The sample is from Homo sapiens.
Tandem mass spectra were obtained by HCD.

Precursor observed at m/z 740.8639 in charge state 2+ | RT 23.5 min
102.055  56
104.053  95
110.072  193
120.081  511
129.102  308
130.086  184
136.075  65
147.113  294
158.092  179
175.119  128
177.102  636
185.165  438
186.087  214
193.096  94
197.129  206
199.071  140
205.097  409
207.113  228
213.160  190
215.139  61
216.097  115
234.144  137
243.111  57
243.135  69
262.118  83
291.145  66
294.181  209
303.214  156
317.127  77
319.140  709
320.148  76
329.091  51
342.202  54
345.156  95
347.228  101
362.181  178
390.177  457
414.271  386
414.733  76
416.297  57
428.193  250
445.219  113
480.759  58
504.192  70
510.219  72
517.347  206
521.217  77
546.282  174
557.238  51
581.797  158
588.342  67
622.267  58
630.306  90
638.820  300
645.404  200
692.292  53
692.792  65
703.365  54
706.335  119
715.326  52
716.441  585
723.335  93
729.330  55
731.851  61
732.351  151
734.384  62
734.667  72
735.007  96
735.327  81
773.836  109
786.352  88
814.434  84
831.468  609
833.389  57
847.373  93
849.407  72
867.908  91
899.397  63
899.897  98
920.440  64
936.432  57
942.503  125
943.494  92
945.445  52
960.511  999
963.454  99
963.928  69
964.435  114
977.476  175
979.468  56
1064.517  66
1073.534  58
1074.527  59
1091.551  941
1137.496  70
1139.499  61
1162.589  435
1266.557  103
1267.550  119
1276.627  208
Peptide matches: {"GFNAMEDAQTLRK": "very high"}
Modified residues: none | Molecular formula: C62H101N19O21S | Precursor error: -0.5 ppm | Share of listed intensity explained: 63% | Organism: Homo sapiens | Neutral mass: 1479.713 Da
Labelled peaks:
| m/z | ion |
|---|---|
| 960.511 | y8 |
| 1091.551 | y9 |
| 319.140 | b3 |
| 177.102 | a2 |
| 831.468 | y7 |
| 716.441 | y6 |
| 120.081 | F immonium |
| 390.177 | b4 |
| 1162.589 | y10 |
| 205.097 | b2 |
| 129.102 | y1-H2O |
| 638.820 | y11^2+ |
| 147.113 | y1 |
| 186.087 | int. NA |
| 1276.627 | y11 |
| 517.347 | y4 |
| 197.129 | int. TL-H2O |
| 645.404 | y5 |
| 130.086 | y1-NH3 |
| 158.092 | int. NA-CO |
| 362.181 | a4 |
| 546.282 | y9^2+ |
| 581.797 | y10^2+ |
| 303.214 | y2 |
| 732.351 | p-NH3^2+ |
| 942.503 | y8-H2O |
| 104.053 | M immonium |
| 630.306 | y11-NH3^2+ |
| 814.434 | y7-NH3 |
| 262.118 | int. FN |
| 521.217 | b5 |
| 317.127 | int. NAM |
| 504.192 | b5-NH3 |
| 291.145 | a3 |
| 731.851 | p-H2O^2+ |
| 215.139 | int. TL |
| 1074.527 | y9-NH3 |
| 480.759 | y8^2+ |
| 1073.534 | y9-H2O |
| 416.297 | y3 |
| 102.055 | E immonium |